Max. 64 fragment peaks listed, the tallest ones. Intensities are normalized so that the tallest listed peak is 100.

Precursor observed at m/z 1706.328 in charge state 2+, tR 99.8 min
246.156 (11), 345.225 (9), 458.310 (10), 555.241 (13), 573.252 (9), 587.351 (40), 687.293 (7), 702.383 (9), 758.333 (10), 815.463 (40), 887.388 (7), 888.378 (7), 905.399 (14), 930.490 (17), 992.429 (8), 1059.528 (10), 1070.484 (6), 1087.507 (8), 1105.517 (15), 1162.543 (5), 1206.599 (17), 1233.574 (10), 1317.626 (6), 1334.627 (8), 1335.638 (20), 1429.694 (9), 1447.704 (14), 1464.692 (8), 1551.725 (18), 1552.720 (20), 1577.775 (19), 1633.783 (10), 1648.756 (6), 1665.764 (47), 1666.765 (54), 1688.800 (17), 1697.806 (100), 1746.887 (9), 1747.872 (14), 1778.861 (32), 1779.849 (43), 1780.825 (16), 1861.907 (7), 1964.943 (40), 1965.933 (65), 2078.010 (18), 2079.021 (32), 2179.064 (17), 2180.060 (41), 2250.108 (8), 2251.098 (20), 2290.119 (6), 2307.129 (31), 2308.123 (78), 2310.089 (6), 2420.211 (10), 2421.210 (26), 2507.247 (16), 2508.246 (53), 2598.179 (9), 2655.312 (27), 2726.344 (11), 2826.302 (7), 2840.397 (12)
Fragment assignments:
| m/z | ion |
|---|---|
| 246.156 | y2 +AR |
| 345.225 | y3 +V |
| 458.310 | y4 +I |
| 587.351 | y5 +E |
| 702.383 | y6 +D |
| 815.463 | y7 +L |
| 930.490 | y8 +D |
| 1059.528 | y9 +E |
| 1206.599 | y10 +F |
| 1335.638 | y11 +E |
| 1464.692 | y12 +E |
| 1551.725 | y13 +S |
| 1665.764 | y14 +N |
| 1778.861 | y15 +I |
| 1964.943 | y16 +W |
| 2078.010 | y17 +L |
| 2179.064 | y18 +T |
| 2250.108 | y19 +A |
| 2307.129 | y20 +G |
| 2420.211 | y21 +L |
| 2507.247 | y22 +S |
| 573.252 | b5 |
| 687.293 | b6 +N |
| 758.333 | b7 +A |
| 905.399 | b8 +F |
| 992.429 | b9 +S |
| 1105.517 | b10 +L |
| 1162.543 | b11 +G |
| 1233.574 | b12 +A |
| 1334.627 | b13 +T |
| 1447.704 | b14 +L |
| 1633.783 | b15 +W |
| 1746.887 | b16 +I |
| 1317.626 | y11-H2O |
| 1648.756 | y14-NH3 |
| 2290.119 | y20-NH3 |
| 555.241 | b5-H2O |
| 887.388 | b8-H2O |
| 888.378 | b8-NH3 |
| 1087.507 | b10-H2O |
| 1429.694 | b14-H2O |
| 1697.806 | prec-NH3²⁺ |
| 1552.720 | y13 iso1 |
| 1666.765 | y14 iso1 |
| 1965.933 | y16 iso1 |
| 2079.021 | y17 iso1 |
| 2180.060 | y18 iso1 |
| 2251.098 | y19 iso1 |
| 2308.123 | y20 iso1 |
| 2421.210 | y21 iso1 |
First choice: EEGKENAFSLGATLWINSEEFEDLDEIVAR
How sure: 0.99
Close rivals: none
Formula: C150H227N37O54
Monoisotopic mass: 3410.6154 Da
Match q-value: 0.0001
Source protein: Transcription elongation factor SPT6 (SUPT6H, Q7KZ85)
Location: 1385-1414
Neutral mass: 3410.641 Da

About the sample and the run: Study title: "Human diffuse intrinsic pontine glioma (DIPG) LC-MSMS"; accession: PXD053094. The sample material stems from Homo sapiens. Sample conditions: material: anti-Flag immunoprecipitate from whole-cell lysate; extract: Flag affinity pull-down, SDS-PAGE gel bands. Peptides were produced with trypsin as the protease. Instrument = Q Exactive HF; fragmentation = HCD.